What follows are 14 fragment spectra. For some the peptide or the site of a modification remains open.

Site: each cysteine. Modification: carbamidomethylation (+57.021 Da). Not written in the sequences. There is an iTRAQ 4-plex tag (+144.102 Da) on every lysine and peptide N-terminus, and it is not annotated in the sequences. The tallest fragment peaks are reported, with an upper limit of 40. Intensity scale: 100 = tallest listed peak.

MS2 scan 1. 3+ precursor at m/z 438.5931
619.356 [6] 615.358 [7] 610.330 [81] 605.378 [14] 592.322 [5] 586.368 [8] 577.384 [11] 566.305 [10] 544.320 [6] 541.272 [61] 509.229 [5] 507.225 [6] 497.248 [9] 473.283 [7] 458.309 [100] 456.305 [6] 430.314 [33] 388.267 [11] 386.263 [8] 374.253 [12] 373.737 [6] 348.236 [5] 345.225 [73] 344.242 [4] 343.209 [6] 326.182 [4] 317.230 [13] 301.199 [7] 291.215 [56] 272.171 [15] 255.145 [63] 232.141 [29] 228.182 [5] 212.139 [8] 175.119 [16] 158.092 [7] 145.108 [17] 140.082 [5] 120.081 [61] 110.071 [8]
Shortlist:
* SILFVPT[-18.0106]SAPR (confidence 0.50)
* SILFVPTS[-18.0106]APR (confidence 0.40)
From protein: Endoplasmin (Hsp90b1, P08113)
Position in protein: 385-395
Organism: Mus musculus
Measured neutral mass: 1312.757 Da
Annotated peaks, taking the likeliest candidate:
120.081,immonium F
145.108,tag ion
158.092,y1-NH3
175.119,y1
232.141,b1
255.145,y2-NH3
272.171,y2
317.230,a2
326.182,y3-NH3
343.209,y3
345.225,b2
430.314,a3
458.309,b3
577.384,a4
592.322,y6-H2O
605.378,b4
610.330,y6

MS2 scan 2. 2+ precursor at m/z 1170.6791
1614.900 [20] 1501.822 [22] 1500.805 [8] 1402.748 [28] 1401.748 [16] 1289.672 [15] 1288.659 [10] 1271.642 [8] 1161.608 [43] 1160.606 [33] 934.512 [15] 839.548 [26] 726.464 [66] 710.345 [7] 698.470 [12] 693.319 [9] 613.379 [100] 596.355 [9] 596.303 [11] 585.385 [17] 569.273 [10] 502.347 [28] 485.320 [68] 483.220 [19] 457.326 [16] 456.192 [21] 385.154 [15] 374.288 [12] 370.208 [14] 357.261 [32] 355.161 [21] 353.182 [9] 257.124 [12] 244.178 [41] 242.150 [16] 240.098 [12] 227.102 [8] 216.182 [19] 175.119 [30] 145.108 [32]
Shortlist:
* VLQQLLVLQPEQQLNIYR isolated at M+1 (confidence 0.90)
Bond coverage: 11 of 17
From protein: Phosphatidate cytidylyltransferase 1 (Cds1, P98191)
Position in protein: 426-443
Organism: Mus musculus
Measured neutral mass: 2339.344 Da (M+1 peak)
Annotated peaks:
145.108,tag ion
175.119,y1
216.182,a1
227.102,int PE
242.150,int LQ
244.178,b1
257.124,int QQ
355.161,int QPE
357.261,b2
370.208,int LQQ
457.326,a3
483.220,int QPEQ
485.320,b3
585.385,a4
596.303,int PEQQL
596.355,b4-NH3
613.379,b4
698.470,a5
710.345,int PEQQLN
726.464,b5
839.548,b6
934.512,y7
1160.606,y9
1161.608,y9 iso1
1271.642,y10-NH3
1288.659,y10
1289.672,y10 iso1
1401.748,y11
1402.748,y11 iso1
1500.805,y12

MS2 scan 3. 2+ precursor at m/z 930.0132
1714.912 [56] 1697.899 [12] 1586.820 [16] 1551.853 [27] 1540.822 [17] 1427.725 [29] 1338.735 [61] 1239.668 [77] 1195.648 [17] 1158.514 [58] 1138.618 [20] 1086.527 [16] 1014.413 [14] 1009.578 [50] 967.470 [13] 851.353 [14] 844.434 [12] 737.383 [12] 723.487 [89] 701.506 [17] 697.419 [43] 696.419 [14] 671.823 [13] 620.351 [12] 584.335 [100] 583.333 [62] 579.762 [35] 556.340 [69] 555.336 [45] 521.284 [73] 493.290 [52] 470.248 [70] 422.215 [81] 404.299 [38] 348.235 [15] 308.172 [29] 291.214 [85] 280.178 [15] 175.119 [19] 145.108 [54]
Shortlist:
* YNVVTEGNDIALLK with a sodium ion in place of a proton (+21.982 Da) (unlocalised) (confidence 0.90)
From protein: Acrosin (Acr, P23578)
Position in protein: 135-148
Organism: Mus musculus
Measured neutral mass: 1858.012 Da
Annotated peaks:
145.108,tag ion
280.178,a1
291.214,y1
308.172,b1
404.299,y2
422.215,b2
493.290,a3
521.284,b3
620.351,b4
701.506,y5
1009.578,y8
1138.618,y9
1158.514,b9
1239.668,y10
1338.735,y11
1551.853,y13

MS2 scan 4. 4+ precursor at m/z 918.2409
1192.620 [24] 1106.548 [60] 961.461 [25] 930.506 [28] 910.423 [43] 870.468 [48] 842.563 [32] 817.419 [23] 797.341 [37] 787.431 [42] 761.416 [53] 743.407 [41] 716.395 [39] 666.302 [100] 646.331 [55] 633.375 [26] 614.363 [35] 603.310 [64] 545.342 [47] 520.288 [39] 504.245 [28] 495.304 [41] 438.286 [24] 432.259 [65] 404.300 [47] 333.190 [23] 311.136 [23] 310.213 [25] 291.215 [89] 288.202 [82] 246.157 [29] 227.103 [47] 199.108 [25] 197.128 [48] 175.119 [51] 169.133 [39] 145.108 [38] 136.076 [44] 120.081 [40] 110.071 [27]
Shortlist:
* STVLSEPVLFLKPSTAYAPEGSPVLMPAYCR isolated at M+1 (confidence 0.90)
Bond coverage: 9 of 30
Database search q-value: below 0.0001
From protein: Oxaloacetate tautomerase FAHD1, mitochondrial (Fahd1, Q8R0F8)
Position in protein: 33-63
Organism: Mus musculus
Measured neutral mass: 3668.934 Da (M+1 peak)
Annotated peaks:
120.081,immonium F
136.076,immonium Y
145.108,tag ion
175.119,y1
310.213,int PVL
333.190,b2
432.259,b3
545.342,b4
614.363,b5-H2O
666.302,y5
743.407,b6-H2O
761.416,b6
797.341,y6
842.563,int PVLFLK
910.423,y7
1106.548,y9

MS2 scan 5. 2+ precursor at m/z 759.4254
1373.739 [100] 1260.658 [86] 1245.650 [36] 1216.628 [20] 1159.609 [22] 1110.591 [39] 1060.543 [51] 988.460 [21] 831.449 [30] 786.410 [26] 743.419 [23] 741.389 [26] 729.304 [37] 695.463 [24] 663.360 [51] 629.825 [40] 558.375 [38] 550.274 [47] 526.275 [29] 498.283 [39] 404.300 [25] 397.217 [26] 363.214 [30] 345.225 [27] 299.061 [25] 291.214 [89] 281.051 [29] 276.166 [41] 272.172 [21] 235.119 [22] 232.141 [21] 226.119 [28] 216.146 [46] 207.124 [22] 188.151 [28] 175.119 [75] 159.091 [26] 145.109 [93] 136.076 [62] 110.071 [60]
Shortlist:
* ITVTSEVPFSK with a sodium ion in place of a proton (+21.982 Da) (unlocalised) (confidence 0.40)
Measured neutral mass: 1516.836 Da
Annotated peaks:
145.109,tag ion
291.214,y1
1060.543,y8
1159.609,y9
1260.658,y10

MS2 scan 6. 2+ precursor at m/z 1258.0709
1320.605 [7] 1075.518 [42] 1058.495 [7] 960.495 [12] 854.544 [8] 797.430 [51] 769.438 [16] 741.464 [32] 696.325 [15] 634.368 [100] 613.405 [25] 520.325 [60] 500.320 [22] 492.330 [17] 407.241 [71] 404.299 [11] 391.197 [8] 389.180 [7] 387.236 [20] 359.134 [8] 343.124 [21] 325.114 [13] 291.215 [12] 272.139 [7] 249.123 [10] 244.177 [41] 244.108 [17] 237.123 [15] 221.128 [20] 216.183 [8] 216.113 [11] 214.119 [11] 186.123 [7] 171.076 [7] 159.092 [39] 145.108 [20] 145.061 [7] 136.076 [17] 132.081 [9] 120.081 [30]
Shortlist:
* VYINYYDMNAANVGWN[+0.9840]GSTFA (confidence 0.80)
* VYINYYDMNAAN[+0.9840]VGWNGSTFA (confidence 0.10)
From protein: Macrophage migration inhibitory factor (Mif, P34884)
Position in protein: 95-115
Organism: Mus musculus
Measured neutral mass: 2514.127 Da
Annotated peaks, taking the likeliest candidate:
120.081,immonium F
136.076,immonium Y
145.061,int GS
145.108,tag ion
159.092,immonium W
186.123,int NV-CO
214.119,int NV
216.113,int GW-CO
216.183,a1
221.128,int TF-CO
237.123,y2
244.108,int GW
244.177,b1
249.123,int TF
359.134,int GWN[+0.9840]
391.197,int YIN
407.241,b2
492.330,a3
520.325,b3
634.368,b4
769.438,a5
797.430,b5
960.495,b6
1058.495,b7-NH3
1075.518,b7
1320.605,b9

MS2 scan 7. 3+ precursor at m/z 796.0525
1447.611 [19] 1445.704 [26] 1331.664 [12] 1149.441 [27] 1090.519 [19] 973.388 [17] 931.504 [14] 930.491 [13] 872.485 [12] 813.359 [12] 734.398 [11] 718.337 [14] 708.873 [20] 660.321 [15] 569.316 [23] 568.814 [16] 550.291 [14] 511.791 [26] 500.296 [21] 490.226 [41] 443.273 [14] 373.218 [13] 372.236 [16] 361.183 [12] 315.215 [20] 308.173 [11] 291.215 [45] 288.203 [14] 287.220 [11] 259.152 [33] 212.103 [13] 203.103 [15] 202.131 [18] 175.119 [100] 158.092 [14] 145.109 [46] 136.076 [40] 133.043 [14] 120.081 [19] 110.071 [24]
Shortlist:
* YVLKDDNLYCISCYDR isolated at M+1 (confidence 0.90)
Bond coverage: 6 of 15
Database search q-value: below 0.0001
From protein: Four and a half LIM domains protein 5 (Fhl5, Q9WTX7)
Position in protein: 20-35
Organism: Mus musculus
Measured neutral mass: 2385.136 Da (M+1 peak)
Annotated peaks:
133.043,immonium C(cam)
136.076,immonium Y
145.109,tag ion
158.092,y1-NH3
175.119,y1
308.173,b1
511.791,b6(2+)
568.814,b7(2+)
569.316,b7(2+) iso1
813.359,y6
973.388,y7

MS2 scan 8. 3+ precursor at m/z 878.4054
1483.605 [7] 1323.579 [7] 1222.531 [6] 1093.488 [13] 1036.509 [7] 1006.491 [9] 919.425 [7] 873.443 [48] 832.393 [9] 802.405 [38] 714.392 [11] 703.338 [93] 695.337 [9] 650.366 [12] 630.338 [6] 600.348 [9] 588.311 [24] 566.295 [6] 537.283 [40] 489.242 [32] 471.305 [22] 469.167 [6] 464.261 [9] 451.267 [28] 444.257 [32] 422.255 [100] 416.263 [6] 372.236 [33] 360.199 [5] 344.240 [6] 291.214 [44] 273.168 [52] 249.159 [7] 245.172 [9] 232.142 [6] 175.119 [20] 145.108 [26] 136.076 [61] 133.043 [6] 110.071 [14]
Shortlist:
* SQEVDVAYICTESSSHEDYIR isolated at M+1 (confidence 0.99)
Bond coverage: 18 of 20
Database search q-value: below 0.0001
From protein: Biliverdin reductase A (Blvra, Q9CY64)
Position in protein: 64-84
Organism: Mus musculus
Measured neutral mass: 2632.194 Da (M+1 peak)
Annotated peaks:
110.071,immonium H
133.043,immonium C(cam)
136.076,immonium Y
145.108,tag ion
175.119,y1
232.142,b1
360.199,b2
451.267,y3
469.167,int SHED
489.242,b3
566.295,y4
588.311,b4
695.337,y5
703.338,b5
802.405,b6
832.393,y6
873.443,b7
919.425,y7
1036.509,b8
1093.488,y9
1222.531,y10
1323.579,y11
1483.605,y12

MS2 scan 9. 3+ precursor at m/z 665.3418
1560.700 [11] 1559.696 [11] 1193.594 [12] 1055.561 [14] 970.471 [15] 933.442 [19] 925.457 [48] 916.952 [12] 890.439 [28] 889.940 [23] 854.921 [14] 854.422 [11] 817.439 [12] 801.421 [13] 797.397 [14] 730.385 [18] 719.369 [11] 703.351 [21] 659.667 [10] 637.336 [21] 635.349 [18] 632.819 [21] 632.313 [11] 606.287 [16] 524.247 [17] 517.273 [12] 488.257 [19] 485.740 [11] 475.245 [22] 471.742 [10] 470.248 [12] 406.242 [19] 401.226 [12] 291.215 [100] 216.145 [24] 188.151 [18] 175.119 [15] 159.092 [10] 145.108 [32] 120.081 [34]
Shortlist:
* AANSLEAFIFETQDK + a sodium ion in place of a proton (+21.982 Da) (site open) (confidence 0.90)
From protein: Hypoxia up-regulated protein 1 (Hyou1, Q9JKR6)
Position in protein: 739-753
Organism: Mus musculus
Measured neutral mass: 1993.004 Da
Annotated peaks:
120.081,immonium F
145.108,tag ion
188.151,a1
216.145,b1
291.215,y1
401.226,b3
406.242,y2
470.248,b4-H2O
488.257,b4
517.273,y3-NH3
632.819,y9(2+)
635.349,y4
659.667,precursor-NH3(3+)
730.385,b6
797.397,y12(2+)
801.421,b7
854.422,y13(2+)
854.921,y13(2+) iso1
889.940,y14(2+)
890.439,y14(2+) iso1
933.442,y6
1193.594,y8

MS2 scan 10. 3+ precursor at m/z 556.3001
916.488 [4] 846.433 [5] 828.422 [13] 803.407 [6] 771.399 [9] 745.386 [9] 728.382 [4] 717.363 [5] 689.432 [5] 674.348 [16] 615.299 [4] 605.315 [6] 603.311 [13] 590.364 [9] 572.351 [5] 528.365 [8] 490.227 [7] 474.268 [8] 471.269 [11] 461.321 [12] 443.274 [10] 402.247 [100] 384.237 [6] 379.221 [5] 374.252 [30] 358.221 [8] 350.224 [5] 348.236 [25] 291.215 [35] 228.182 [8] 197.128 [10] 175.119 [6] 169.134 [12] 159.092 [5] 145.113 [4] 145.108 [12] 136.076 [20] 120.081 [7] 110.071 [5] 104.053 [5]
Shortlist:
* DTELAATMVELGK isolated at M+1 (confidence 0.90)
Bond coverage: 10 of 12
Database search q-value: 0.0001
From protein: PDZ domain-containing protein GIPC1 (Gipc1, Q9Z0G0)
Position in protein: 280-292
Organism: Mus musculus
Measured neutral mass: 1665.878 Da (M+1 peak)
Annotated peaks:
104.053,immonium M
145.108,tag ion
291.215,y1
348.236,y2
461.321,y3
490.227,b3
572.351,y4-H2O
590.364,y4
603.311,b4
674.348,b5
689.432,y5
745.386,b6
828.422,b7-H2O
846.433,b7

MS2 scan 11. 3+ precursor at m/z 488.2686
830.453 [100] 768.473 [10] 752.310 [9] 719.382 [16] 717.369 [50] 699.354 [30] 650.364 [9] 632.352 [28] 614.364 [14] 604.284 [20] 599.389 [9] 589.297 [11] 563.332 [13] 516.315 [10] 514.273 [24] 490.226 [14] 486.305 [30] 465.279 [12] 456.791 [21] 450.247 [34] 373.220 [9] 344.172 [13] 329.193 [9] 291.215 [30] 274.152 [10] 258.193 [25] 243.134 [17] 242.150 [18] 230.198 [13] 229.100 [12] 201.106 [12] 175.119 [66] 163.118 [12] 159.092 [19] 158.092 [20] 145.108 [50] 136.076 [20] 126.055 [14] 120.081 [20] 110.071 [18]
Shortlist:
* FSAISLGQGQGPR isolated at M+1 (confidence 0.99)
Bond coverage: 7 of 12
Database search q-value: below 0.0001
From protein: Dynein axonemal heavy chain 1 (Dnah1, E9Q8T7)
Position in protein: 3685-3697
Organism: Mus musculus
Measured neutral mass: 1461.784 Da (M+1 peak)
Annotated peaks:
120.081,immonium F
145.108,tag ion
158.092,y1-NH3
175.119,y1
329.193,y3
450.247,b3
514.273,y5
563.332,b4
632.352,b5-H2O
650.364,b5
699.354,y7

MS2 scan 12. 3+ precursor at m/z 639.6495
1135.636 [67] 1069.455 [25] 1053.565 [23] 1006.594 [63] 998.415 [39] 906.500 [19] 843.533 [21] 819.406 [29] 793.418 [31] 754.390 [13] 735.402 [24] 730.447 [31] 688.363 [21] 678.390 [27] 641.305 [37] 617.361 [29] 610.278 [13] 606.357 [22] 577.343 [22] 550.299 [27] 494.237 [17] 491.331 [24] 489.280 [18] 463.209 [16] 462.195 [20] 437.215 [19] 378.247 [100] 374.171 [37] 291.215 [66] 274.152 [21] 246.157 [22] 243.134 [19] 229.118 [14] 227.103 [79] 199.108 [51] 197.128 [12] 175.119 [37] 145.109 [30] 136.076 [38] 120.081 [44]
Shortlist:
* TCGFD[-18.0106]FSGALEDISK (confidence 0.45)
* TCGFDFS[-18.0106]GALEDISK (confidence 0.40)
From protein: Aspartate aminotransferase, mitochondrial (Got2, P05202)
Position in protein: 186-200
Organism: Mus musculus
Measured neutral mass: 1915.927 Da
Annotated peaks, taking the likeliest candidate:
120.081,immonium F
145.109,tag ion
246.157,b1
291.215,y1
378.247,y2
463.209,b3
491.331,y3
606.357,y4
610.278,b4
735.402,y5
998.415,b8
1069.455,b9

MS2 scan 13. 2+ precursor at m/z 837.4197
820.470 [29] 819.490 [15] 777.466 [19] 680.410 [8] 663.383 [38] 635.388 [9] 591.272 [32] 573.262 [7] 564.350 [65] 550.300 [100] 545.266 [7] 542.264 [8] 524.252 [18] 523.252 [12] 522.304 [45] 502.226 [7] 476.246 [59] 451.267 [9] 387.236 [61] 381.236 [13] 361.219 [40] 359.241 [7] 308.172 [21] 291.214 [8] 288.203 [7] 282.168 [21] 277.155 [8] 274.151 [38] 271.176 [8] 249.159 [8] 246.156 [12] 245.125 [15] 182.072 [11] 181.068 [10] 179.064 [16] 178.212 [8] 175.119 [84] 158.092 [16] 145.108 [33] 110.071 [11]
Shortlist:
* HVLQQFADN[+0.9840]DVSR (confidence 0.99)
Bond coverage: 6 of 12
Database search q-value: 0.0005
From protein: Peroxisomal multifunctional enzyme type 2 (Hsd17b4, P51660)
Position in protein: 542-554
Organism: Mus musculus
Measured neutral mass: 1672.825 Da
Annotated peaks:
110.071,immonium H
145.108,tag ion
158.092,y1-NH3
175.119,y1
245.125,y2-NH3
282.168,b1
361.219,y3
381.236,b2
476.246,y4
573.262,y5-H2O
591.272,y5

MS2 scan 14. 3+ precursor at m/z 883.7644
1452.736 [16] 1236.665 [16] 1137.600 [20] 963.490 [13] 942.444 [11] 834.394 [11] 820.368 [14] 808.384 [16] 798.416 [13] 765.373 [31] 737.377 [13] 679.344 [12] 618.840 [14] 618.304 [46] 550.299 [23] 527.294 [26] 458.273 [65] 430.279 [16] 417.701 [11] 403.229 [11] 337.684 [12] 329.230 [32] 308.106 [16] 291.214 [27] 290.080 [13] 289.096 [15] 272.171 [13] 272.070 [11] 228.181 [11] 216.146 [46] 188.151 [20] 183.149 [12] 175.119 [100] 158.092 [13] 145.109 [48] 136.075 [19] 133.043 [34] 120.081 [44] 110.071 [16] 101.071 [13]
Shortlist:
* ALECFCQAASEVGKEEFLDR isolated at M+2 (confidence 0.98)
Bond coverage: 13 of 19
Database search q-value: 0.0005
From protein: Nuclear pore complex protein Nup160 (Nup160, Q9Z0W3)
Position in protein: 892-911
Organism: Mus musculus
Measured neutral mass: 2648.271 Da (M+2 peak)
Annotated peaks:
101.071,immonium Q
120.081,immonium F
133.043,immonium C(cam)
145.109,tag ion
158.092,y1-NH3
175.119,y1
188.151,a1
216.146,b1
272.070,int EC-H2O
289.096,int CQ
290.080,int EC
308.106,int CF
329.230,b2
403.229,y3
430.279,a3
458.273,b3
550.299,y4
618.304,b4
618.840,y9(2+)
679.344,y5
737.377,a5
765.373,b5
808.384,y6
1137.600,y8
1236.665,y9
1452.736,y11

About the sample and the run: The material is from Mus musculus. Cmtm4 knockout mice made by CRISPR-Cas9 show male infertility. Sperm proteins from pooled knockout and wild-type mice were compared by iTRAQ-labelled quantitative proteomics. Sample conditions: material: sperm; itraq mix: Cmtm4 knockout and wild type. The proteins underwent trypsin digestion. The experiment used Q Exactive as its mass spectrometer.